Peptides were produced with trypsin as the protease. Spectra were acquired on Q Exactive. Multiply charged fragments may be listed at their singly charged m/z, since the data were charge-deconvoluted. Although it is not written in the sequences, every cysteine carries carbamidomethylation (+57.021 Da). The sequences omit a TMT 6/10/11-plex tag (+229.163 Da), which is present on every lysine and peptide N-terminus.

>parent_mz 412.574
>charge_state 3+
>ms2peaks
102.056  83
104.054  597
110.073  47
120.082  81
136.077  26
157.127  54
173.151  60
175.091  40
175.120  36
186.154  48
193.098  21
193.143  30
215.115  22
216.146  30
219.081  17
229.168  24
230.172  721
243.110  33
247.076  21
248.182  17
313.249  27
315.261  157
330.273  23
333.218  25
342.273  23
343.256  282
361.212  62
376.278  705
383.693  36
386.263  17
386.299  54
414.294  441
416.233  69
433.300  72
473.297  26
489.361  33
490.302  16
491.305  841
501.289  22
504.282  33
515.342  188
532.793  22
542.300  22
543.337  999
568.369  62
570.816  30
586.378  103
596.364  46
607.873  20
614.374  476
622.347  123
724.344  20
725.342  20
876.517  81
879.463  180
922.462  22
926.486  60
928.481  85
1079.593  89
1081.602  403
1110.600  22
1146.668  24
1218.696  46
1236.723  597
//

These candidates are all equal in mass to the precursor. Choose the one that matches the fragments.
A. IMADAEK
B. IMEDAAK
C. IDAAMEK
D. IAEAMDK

The answer is IAEAMDK, option D.

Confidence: 99%
Peak identities: 376.278 (y1+ +K) | 491.305 (y2+ +D) | 622.347 (y3+ +M) | 343.256 (b1+ +I) | 414.294 (b2+ +A) | 543.337 (b3+ +E) | 614.374 (b4+ +A) | 473.297 (y2-H2O+) | 596.364 (b4-H2O+) | 315.261 (a1+) | 386.299 (a2+) | 515.342 (a3+) | 586.378 (a4+) | 219.081 (int(MD-CO)) | 247.076 (int(MD)) | 102.056 (E immonium) | 104.054 (M immonium) | 230.172 (tag ion)